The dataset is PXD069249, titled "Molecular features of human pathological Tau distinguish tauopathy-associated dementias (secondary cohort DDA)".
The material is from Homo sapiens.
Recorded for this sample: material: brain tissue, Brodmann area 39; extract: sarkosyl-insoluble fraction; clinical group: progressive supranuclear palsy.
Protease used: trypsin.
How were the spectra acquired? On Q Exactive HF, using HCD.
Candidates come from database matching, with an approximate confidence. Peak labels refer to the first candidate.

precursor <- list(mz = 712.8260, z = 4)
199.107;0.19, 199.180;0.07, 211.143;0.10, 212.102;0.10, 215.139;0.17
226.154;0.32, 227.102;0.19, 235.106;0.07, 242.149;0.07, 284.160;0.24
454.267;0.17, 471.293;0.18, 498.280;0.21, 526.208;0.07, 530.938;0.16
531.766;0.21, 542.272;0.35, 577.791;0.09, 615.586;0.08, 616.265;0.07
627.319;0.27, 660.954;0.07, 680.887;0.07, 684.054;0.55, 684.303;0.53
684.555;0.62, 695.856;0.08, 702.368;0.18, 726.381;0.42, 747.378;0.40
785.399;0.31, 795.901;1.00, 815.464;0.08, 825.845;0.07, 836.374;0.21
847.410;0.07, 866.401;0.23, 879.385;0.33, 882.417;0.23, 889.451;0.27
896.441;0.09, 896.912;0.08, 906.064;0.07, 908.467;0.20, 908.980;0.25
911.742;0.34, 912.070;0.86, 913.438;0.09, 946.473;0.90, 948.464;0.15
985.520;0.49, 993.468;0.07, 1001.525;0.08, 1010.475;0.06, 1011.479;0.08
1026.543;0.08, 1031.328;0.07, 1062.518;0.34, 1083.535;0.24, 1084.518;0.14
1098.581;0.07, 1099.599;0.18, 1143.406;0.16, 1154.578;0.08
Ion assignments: 498.28 y4, 627.32 y5, 726.38 y6, 889.45 y7, 946.47 y8, 1083.54 y9, 542.27 y9++, 1154.58 y10, 577.79 y10++, 747.38 y13++, 795.90 y14++, 530.94 y14+++, 908.47 y16++, 684.56 y25++++, 211.14 b2
Candidates, best first:
* LPECEADDGCPKPPEIAHGYVEHSVR [very likely]
PTMs: none
Molecular formula: C122H186N34O41S2
Error: -7.3 ppm
Explained intensity: 37%
Bond coverage: 12 of 25
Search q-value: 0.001
Source protein: Haptoglobin (HP, P00738)
Observed mass: 2847.275 Da
Residues the ladder does not order: E3-C10, P11-K12, P14-I16, H23-R26